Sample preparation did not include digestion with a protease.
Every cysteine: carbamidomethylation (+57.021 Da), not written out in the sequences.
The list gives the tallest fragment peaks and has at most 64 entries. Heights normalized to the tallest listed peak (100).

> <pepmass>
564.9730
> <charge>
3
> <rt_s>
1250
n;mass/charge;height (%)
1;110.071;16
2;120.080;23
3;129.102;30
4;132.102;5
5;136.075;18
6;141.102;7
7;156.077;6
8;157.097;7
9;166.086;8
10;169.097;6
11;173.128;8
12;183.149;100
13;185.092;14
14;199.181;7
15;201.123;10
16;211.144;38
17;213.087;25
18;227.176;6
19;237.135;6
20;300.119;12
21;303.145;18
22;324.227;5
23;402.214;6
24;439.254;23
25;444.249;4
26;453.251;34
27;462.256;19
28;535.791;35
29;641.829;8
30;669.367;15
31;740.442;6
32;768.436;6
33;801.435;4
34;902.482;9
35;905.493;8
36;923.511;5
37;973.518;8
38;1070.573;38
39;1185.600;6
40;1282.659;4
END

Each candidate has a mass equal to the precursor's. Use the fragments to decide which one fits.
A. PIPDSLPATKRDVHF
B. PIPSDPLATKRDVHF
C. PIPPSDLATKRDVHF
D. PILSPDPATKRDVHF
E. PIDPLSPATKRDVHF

D

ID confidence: firm
Annotated peaks:
166.086	y(1) +F
303.145	y(2) +H
402.214	y(3) +V
801.435	y(6) +KRD
902.482	y(7) +T
973.518	y(8) +A
1070.573	y(9) +P
535.791	y(9)(2+)
1185.600	y(10) +D
1282.659	y(11) +P
641.829	y(11)(2+)
211.144	b(2) +PI
324.227	b(3) +L
183.149	a(2)
141.102	int. PA-28
157.097	int. SP-28
169.097	int. PA
173.128	int. LS-28
185.092	int. SP
199.181	int. IL-28
201.123	int. LS
213.087	int. PD
227.176	int. IL
237.135	int. VH
300.119	int. SPD
669.367	int. PATKRD
110.071	immonium H
120.080	immonium F